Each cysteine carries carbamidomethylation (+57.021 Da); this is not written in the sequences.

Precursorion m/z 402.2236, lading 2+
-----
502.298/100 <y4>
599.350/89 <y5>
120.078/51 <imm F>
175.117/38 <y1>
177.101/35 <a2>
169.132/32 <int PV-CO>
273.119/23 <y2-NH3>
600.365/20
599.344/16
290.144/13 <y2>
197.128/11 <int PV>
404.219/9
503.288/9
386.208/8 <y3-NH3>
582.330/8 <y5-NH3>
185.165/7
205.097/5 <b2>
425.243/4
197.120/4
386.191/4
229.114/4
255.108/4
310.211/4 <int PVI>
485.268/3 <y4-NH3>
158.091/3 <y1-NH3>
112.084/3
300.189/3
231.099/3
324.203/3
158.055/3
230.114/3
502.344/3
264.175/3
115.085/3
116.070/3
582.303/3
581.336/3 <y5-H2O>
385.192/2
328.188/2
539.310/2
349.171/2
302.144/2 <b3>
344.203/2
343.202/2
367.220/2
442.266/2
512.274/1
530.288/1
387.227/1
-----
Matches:
1. GFPVIDR [0.90]
Modifications: none
Molecular formula: C37H58N10O10
Monoisotopic mass: 802.4337 Da
Matched intensity: 76%
Cleavages seen: 4 of 6
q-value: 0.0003

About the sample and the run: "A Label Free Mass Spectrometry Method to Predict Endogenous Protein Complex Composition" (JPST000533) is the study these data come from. Species sampled: Arabidopsis thaliana. Leaf soluble proteins enriched by differential centrifugation, RuBisCO depleted, native SEC or mixed-bed IEX fractionation; fractions acetone precipitated, urea denatured, trypsin digested; label-free LC-MS/MS on TripleTOF 5600 (profiling) or Q Exactive (mutant SEC, CoIP). Protease used: trypsin.